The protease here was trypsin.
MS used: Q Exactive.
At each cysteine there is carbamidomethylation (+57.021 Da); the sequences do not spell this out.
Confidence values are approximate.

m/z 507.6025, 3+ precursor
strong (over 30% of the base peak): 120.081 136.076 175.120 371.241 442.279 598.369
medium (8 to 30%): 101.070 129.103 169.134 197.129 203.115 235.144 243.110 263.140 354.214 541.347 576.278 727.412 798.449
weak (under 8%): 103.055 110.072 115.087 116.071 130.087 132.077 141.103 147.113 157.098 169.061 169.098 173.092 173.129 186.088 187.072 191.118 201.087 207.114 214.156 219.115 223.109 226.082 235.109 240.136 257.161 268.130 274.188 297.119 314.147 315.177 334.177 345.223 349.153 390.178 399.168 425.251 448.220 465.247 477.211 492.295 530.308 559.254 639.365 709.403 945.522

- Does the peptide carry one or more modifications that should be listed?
  No.

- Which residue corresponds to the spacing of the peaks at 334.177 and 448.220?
  The gap is 114.043, which matches asparagine (N), residue mass 114.043.

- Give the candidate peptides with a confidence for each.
  VYANQFAEGVAPVR, firm

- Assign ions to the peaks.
  120.081 = immonium F; 371.241 = y3; 598.369 = y6; 136.076 = immonium Y; 442.279 = y4; 175.120 = y1; 727.412 = y7; 354.214 = y3-NH3; 235.144 = a2; 129.103 = int(GV-CO); 798.449 = y8; 263.140 = b2; 576.278 = b5; 541.347 = y5; 169.134 = int(PV-CO); 197.129 = int(PV); 243.110 = int(NQ); 101.070 = immonium Q; 425.251 = y4-NH3; 334.177 = b3; 314.147 = int(ANQ); 709.403 = y7-H2O; 186.088 = int(AN); 448.220 = b4; 201.087 = int(AE); 169.098 = int(AP); 274.188 = y2; 207.114 = int(YA-CO); 157.098 = int(GV); 477.211 = int(YANQ); 945.522 = y9; 235.109 = int(YA); 559.254 = b5-NH3; 257.161 = y2-NH3; 141.103 = int(AP-CO); 349.153 = int(YAN); 169.061 = int(EG-H2O); 173.092 = int(AE-CO); 219.115 = int(FA); 187.072 = int(EG); 390.178 = int(NQF); 191.118 = int(FA-CO)

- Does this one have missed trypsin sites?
  The peptide contains none.